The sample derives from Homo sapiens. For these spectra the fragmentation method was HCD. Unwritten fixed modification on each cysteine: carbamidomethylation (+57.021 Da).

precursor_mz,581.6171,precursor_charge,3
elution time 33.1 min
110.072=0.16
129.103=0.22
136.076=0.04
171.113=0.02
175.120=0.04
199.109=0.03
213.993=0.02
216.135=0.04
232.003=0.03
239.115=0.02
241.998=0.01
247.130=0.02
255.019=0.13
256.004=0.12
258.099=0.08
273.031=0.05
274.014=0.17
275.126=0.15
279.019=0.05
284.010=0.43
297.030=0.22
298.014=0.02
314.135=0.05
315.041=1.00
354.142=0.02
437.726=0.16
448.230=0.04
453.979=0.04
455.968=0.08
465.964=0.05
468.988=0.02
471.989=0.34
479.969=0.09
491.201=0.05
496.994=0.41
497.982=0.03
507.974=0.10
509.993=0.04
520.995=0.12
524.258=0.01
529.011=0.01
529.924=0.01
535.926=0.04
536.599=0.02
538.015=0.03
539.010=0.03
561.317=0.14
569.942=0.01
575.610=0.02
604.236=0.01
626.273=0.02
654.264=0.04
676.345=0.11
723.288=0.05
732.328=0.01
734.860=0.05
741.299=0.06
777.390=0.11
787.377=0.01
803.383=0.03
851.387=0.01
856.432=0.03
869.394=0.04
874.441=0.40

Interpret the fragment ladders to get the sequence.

Charge 3+ and m/z 581.6171 put the neutral mass of the precursor at 1741.829 Da.

With water plus a proton (19.018) as the starting point, the y ladder from the C-terminus reads:
y1 175.120: +156.102 = R
y3 448.230: +273.110 = a mass that would fit C(+57.02) + L/I, or S + W
y4 561.317: +113.087 = L/I
y5 676.345: +115.028 = D
y6 777.390: +101.045 = T
y7 874.441: +97.051 = P
Final y -> MH+: 868.40 = a gap, not read here

b series, read from the N-terminus, beginning at a proton (1.007):
b2 275.126: +274.119 = possibly H + H
b4 491.201: +216.075 = a mass that would fit D + T, or E + S
b5 654.264: +163.063 = Y
b6 741.299: +87.035 = S
b7 869.394: +128.095 = K

Putting the steps together: [274.119 Da][216.075 Da]YSKPTDL[273.110 Da]R. This is not a full sequence. L is written for L/I.

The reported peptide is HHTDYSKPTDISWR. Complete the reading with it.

- HH: calculated 274.118, observed 274.119
- TD: calculated 216.075, observed 216.075
- SW: calculated 273.111, observed 273.110
Calculated mass 1741.817 Da; observed 1741.829 Da.

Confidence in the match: very high
Ions assigned: y1 (175.12) | y3 (448.23) | y4 (561.32) | y5 (676.35) | y6 (777.39) | y7 (874.44) | y7(2+) (437.73) | y12(2+) (734.86) | y13(2+) (803.38) | y13(3+) (535.93) | b2 (275.13) | b4 (491.20) | b5 (654.26) | b6 (741.30) | b7 (869.39) | y7-H2O (856.43) | b6-H2O (723.29) | b7-H2O (851.39) | a2 (247.13) | a5 (626.27) | precursor-H2O(3+) (575.61) | internal PTD (314.14) | internal HTD (354.14) | imm(H) (110.07) | imm(Y) (136.08)